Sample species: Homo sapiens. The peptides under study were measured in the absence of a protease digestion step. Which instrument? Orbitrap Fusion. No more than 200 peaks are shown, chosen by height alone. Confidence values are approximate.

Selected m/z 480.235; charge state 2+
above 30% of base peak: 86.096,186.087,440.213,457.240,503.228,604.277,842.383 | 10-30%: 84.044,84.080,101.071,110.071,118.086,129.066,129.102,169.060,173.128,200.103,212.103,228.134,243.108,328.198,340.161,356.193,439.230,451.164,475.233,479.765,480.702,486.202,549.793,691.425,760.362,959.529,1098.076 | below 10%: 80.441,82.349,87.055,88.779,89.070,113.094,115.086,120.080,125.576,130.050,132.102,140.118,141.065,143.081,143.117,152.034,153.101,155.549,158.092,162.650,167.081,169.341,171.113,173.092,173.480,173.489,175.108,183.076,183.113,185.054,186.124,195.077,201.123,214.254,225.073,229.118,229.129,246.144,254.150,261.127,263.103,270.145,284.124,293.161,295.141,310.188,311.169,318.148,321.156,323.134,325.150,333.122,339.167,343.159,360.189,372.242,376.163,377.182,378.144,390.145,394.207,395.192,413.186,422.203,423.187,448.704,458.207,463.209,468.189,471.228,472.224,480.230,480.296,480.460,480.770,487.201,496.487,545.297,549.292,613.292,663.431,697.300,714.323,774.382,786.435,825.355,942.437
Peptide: GQGIM(ox)PNQV [firm, 99%]
Modified residues: oxidation on M5 | Elemental formula: C39H66N12O14S | Bonds covered: 7 of 8 | Order not shown by the fragments: G1-Q2
Fragment annotation: Q-NH3 immonium 84.044 | L/I immonium 86.096 | N immonium 87.055 | Q immonium 101.071 | y1 118.086 | internal GI-CO 143.117 | a2 158.092 | b2-NH3 169.060 | internal GI 171.113 | b2 186.087 | internal PN 212.103 | y2-H2O 228.134 | y2-NH3 229.118 | b3 243.108 | y2 246.144 | internal IM(ox) 261.127 | internal GIM(ox) 318.148 | a4 328.198 | b4-NH3 339.167 | internal PNQ 340.161 | y3-NH3 343.159 | b4 356.193 | y3 360.189 | y4-H2O 439.230 | y4-NH3 440.213 | y4 457.240 | prec-H2O²⁺ 471.228 | internal IM(ox)PN 472.224 | a5 475.233 | b5-NH3 486.202 | b5-NH3+i 487.201 | b5 503.228 | y5 604.277 | b7-NH3 697.300 | b7 714.323 | y7 774.382 | b8-NH3 825.355 | b8 842.383